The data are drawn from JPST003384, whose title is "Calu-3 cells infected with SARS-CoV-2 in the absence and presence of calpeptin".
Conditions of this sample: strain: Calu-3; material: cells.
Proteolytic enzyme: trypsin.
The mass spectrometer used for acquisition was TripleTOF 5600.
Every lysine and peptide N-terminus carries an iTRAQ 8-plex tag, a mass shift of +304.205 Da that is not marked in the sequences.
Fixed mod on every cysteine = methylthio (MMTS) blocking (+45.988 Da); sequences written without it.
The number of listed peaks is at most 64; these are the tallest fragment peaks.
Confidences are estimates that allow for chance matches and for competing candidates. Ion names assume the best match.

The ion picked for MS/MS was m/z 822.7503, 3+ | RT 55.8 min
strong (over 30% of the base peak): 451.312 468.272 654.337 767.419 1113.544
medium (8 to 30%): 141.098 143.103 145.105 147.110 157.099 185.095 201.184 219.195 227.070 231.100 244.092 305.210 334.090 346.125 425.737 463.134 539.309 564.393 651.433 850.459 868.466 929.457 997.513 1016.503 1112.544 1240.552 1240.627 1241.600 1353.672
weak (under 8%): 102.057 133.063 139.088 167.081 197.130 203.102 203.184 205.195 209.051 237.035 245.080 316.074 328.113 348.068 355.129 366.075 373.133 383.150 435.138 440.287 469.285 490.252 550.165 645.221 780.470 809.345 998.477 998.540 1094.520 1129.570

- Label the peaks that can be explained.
  - 451.31: y1
- 564.39: y2
- 651.43: y3
- 780.47: y4
- 929.46: y5
- 1016.50: y6
- 1113.54: y7
- 468.27: b1
- 539.31: b2
- 654.34: b3
- 767.42: b4
- 868.47: b5
- 997.51: b6
- 1112.54: b7
- 1353.67: b9
- 998.48: y6-H2O
- 850.46: b5-H2O
- 1094.52: b7-H2O
- 440.29: a1
- 237.04: int(SC)
- 244.09: int(DQ)
- 316.07: int(PSC-H2O)
- 334.09: int(PSC)
- 348.07: int(SCE-H2O)
- 366.08: int(SCE)
- 373.13: int(EDQ)
- 305.21: tag ion

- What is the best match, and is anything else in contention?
  1. YADLTEDQLPSCESLK | near certain

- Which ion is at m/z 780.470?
  The ion observed at m/z 780.470 is y4. It represents the last 4 residues (ESLK), charge 1+.